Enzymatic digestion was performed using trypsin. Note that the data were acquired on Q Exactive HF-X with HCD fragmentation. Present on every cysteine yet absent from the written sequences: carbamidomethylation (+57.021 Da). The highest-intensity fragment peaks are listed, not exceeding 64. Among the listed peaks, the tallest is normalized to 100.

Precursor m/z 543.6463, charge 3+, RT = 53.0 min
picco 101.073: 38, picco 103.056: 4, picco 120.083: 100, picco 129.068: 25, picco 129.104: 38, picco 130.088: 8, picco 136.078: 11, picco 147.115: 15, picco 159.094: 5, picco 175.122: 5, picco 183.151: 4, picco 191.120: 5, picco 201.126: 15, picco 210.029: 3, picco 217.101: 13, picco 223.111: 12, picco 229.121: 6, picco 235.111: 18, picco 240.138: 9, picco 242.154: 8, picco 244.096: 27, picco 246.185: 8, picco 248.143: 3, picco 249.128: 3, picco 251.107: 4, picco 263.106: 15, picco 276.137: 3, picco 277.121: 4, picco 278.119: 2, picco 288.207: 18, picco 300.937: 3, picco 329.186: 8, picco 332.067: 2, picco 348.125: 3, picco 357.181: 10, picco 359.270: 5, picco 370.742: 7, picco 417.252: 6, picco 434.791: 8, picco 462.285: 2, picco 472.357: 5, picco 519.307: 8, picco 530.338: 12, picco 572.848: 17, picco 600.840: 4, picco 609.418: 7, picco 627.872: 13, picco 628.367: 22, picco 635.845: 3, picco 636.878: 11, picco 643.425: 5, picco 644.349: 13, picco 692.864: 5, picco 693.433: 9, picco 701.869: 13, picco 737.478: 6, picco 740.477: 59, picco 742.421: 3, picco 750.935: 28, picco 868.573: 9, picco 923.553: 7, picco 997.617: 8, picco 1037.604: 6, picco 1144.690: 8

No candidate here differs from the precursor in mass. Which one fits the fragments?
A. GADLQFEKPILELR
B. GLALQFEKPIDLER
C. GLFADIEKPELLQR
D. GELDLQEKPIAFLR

It is A, GADLQFEKPILELR. Matched b and y ions stand at 17 for A, 4 for B, 1 for C and 2 for D.

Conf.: 0.99
Peak annotations:
101.073 → a2
120.083 → F immonium
129.068 → b2
175.122 → y1
201.126 → internal DL-CO
229.121 → internal DL
242.154 → internal LQ
244.096 → b3
248.143 → internal QF-CO
249.128 → internal FE-CO
276.137 → internal QF
277.121 → internal FE
288.207 → y2
329.186 → a4
357.181 → b4
370.742 → y6^2
417.252 → y3
434.791 → y7^2
530.338 → y4
572.848 → y9^2
627.872 → y10-H2O^2
628.367 → y10-NH3^2
636.878 → y10^2
643.425 → y5
740.477 → y6
742.421 → y12-NH3^2
750.935 → y12^2
868.573 → y7
997.617 → y8
1144.690 → y9